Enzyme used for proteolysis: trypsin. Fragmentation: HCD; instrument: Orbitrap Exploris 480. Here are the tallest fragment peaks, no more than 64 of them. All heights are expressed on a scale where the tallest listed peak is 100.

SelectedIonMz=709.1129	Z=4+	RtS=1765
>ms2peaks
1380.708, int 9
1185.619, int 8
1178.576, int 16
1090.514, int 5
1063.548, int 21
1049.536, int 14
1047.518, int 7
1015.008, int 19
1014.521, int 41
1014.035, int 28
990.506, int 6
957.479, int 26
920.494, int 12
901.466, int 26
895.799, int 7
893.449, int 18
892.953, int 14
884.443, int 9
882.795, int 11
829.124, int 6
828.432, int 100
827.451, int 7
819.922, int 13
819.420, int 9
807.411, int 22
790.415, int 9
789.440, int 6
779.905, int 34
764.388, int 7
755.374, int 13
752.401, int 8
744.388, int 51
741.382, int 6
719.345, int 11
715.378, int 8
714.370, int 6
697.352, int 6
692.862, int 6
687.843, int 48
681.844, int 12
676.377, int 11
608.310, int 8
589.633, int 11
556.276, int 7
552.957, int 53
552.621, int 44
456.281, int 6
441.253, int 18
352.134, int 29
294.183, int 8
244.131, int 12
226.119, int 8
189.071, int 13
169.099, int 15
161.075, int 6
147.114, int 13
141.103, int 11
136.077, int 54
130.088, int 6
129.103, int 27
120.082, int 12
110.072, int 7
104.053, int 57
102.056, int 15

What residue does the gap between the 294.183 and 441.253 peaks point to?
The spacing of 147.070 matches phenylalanine (F), whose residue mass is 147.068.

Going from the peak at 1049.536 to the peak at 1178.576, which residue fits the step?
Subtraction gives 129.040, which matches the residue mass of glutamate (E) (129.043).

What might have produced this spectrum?
- MGYIDKVLEEPALGARPHHYDFFK: confident, 99%

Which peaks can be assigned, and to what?
102.056 is immonium E, 104.053 is immonium M, 110.072 is immonium H, 120.082 is immonium F, 129.103 is y1-H2O, 130.088 is y1-NH3, 136.077 is immonium Y, 141.103 is internal-PA-CO, 147.114 is y1, 161.075 is a2, 169.099 is internal-PA, 189.071 is b2, 244.131 is internal-DK, 294.183 is y2, 352.134 is b3, 441.253 is y3, 456.281 is internal-IDKV, 552.621 is y14+++, 552.957 is y14+++ isotope, 556.276 is y4, 687.843 is y11++, 719.345 is y5, 744.388 is y12++, 779.905 is y13++, 790.415 is y20+++, 807.411 is b7, 819.420 is y14-H2O++, 819.922 is y14-NH3++, 828.432 is y14++, 884.443 is y15-NH3++, 892.953 is y15++, 893.449 is y15++ isotope, 901.466 is y23+++, 920.494 is b8, 957.479 is y16++, 1049.536 is b9, 1063.548 is y18++, 1090.514 is y8, 1178.576 is b10

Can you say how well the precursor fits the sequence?
The computed m/z is 709.1087; the error is therefore +5.9 ppm.

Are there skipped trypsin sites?
Uncut after K6; total 1.